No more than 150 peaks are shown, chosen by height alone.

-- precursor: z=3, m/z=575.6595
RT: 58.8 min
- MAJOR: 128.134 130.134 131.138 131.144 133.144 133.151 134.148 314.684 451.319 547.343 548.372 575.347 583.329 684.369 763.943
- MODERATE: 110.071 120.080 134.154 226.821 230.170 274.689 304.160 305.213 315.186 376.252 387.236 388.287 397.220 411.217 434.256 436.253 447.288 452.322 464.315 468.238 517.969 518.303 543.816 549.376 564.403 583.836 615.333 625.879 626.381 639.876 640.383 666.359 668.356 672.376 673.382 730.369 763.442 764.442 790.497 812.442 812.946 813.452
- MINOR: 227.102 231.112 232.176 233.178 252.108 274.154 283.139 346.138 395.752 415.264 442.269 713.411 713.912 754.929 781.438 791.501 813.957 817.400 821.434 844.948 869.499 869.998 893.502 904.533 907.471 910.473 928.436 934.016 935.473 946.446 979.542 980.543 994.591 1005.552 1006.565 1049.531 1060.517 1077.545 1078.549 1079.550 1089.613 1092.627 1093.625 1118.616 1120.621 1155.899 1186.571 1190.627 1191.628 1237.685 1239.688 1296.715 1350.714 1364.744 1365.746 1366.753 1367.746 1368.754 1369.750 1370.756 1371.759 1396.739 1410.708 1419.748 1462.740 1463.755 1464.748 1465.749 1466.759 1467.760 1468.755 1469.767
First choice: (+304.21)-MFTHNPELK(+304.21) (high)
Mods: a TMTpro tag on the N-terminus and a TMTpro tag on K9; Theoretical neutral mass: 1723.9577 Da; Precursor mass error: -0.6 ppm; Matched intensity: 42%; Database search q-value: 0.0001; Residues the ladder does not order: F2-T3, P6-E7
Fragment assignments: immonium H (110.07) | immonium F (120.08) | reporter ion (128.13) | reporter ion (130.13) | reporter ion (131.14) | reporter ion (131.14) | reporter ion (133.14) | reporter ion (133.15) | reporter ion (134.15) | reporter ion (134.15) | tag ion (305.21) | y4-NH3^2+ (387.24) | y4^2+ (395.75) | b4^2+ (411.22) | b1 (436.25) | y1 (451.32) | y1 isotope (452.32) | b5^2+ (468.24) | y2 (564.40) | b3-H2O (666.36) | b3 (684.37) | y4 (790.50) | y4 isotope (791.50) | b4 (821.43) | y5 (904.53) | a5 (907.47) | b5 (935.47)
Probably mixed in: (+304.21)-AEYLESPTIDER (3+, m/z 576.30): y2 (304.16) | b3 (668.36) | y6 (730.37) | b4 (781.44) | y7 (817.40) | y8 (946.45)

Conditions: Enzyme: trypsin. The peptides were measured on Orbitrap Fusion Lumos.